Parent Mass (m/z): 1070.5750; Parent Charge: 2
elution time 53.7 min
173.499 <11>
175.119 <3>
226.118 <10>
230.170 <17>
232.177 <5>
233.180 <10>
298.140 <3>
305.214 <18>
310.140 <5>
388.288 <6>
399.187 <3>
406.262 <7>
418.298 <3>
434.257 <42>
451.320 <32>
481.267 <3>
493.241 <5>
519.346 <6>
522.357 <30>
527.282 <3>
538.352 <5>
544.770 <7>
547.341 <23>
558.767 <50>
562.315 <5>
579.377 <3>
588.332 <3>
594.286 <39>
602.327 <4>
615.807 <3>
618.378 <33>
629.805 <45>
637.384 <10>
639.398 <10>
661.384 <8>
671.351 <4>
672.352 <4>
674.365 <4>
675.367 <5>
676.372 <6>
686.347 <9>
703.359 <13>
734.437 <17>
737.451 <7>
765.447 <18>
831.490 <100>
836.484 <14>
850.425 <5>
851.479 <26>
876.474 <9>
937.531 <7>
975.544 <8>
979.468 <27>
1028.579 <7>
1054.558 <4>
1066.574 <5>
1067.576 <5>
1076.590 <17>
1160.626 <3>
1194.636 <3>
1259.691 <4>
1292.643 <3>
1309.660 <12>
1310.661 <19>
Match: (tmtpro)-ELAFATEQDPPDAK(tmtpro)
Assignment confidence: 99%
Mods: a TMTpro tag on the N-terminus and a TMTpro tag on K14; Error: +0.4 ppm; Matched intensity: 50%; Bond coverage: 13 of 13; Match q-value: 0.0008; Species: Rattus norvegicus; Precursor neutral mass: 2139.135 Da
Explained peaks: 831.49 -> y5+, 434.26 -> b1+, 618.38 -> b3+, 451.32 -> y1+, 522.36 -> y2+, 547.34 -> b2+, 1310.66 -> b9+ iso1, 765.45 -> b4+, 305.21 -> cleaved tag, 734.44 -> y4+, 836.48 -> b5+, 1309.66 -> b9+, 637.38 -> y3+, 937.53 -> b6+, 737.45 -> a4+, 406.26 -> a1+, 519.35 -> a2+, 1067.58 -> b7+ iso1, 310.14 -> DPP internal, 1066.57 -> b7+, 1194.64 -> b8+, 1292.64 -> b9-NH3+

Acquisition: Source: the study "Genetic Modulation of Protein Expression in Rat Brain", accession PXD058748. The origin of the sample is Rattus norvegicus. Recorded for this sample: material: whole brain. The digestion used trypsin. The peptide ions were fragmented by HCD; the mass spectrometer was Orbitrap Fusion.